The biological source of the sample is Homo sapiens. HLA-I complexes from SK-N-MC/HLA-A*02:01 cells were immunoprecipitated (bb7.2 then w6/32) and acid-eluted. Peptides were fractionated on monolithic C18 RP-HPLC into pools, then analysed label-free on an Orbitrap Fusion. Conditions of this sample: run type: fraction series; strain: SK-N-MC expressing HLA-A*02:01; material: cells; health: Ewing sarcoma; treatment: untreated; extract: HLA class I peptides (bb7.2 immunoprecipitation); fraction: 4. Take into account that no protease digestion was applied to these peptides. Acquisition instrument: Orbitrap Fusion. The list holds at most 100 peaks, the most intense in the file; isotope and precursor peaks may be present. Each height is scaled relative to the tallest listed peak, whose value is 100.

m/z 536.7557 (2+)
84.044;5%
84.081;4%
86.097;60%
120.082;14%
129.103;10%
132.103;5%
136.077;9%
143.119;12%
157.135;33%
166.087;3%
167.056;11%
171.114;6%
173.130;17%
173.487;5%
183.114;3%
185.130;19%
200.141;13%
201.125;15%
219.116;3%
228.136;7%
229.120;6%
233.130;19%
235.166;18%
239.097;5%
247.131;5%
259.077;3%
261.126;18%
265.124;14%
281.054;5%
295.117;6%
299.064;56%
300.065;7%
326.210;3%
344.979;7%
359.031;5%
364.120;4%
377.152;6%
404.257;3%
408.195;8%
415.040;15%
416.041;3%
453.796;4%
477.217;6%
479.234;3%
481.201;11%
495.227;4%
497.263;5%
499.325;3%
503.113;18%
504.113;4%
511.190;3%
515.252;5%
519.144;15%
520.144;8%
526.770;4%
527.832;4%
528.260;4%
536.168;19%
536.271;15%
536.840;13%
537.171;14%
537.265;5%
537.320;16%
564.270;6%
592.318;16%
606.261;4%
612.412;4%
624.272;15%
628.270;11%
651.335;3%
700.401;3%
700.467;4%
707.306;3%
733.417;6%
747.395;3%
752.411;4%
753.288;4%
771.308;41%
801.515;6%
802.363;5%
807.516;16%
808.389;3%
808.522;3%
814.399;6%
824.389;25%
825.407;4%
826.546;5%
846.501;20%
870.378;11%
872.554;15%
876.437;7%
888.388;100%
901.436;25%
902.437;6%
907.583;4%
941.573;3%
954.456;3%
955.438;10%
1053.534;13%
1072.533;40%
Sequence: ALPYFSEM(ox)V
Assignment confidence: 99%
Modifications: oxidation on M8
Bonds covered: 5 of 8
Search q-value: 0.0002
From protein: Integrator complex subunit 11 (INTS11, Q5TA45)
Protein positions: 76-84
Observed mass: 1071.497 Da
Order taken from the database: A1-L2, P3-Y4, S6-E7
Annotation: imm(E-18) 84.044, imm(L/I) 86.097, imm(F) 120.082, imm(Y) 136.077, a(2) 157.135, b(2) 185.130, y(2)-64 201.125, y(2) 265.124, int SEM(ox) 364.120, int PYF 408.195, y(4) 481.201, int PYFS 495.227, int FSEM(ox) 511.190, y(5)-64 564.270, b(5) 592.318, int PYFSE 624.272, y(5) 628.270, int PYFSEM(ox) 771.308, b(7) 808.389, y(7)-64 824.389, y(7)-18 870.378, y(7) 888.388, b(8) 955.438